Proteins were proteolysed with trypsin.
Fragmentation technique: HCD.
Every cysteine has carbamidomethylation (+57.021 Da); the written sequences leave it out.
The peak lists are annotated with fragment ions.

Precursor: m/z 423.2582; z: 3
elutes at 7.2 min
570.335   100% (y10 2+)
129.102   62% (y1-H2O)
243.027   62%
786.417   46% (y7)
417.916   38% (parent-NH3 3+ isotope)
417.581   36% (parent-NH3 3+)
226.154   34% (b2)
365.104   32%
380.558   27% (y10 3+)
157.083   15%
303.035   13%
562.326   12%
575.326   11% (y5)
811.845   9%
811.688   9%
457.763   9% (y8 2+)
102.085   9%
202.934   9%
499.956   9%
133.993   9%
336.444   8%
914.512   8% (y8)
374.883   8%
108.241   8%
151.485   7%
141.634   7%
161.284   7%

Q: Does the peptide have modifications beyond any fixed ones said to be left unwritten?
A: No modifications to list.

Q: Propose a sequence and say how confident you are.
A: KPKKPNSANRK
Match probability: 99%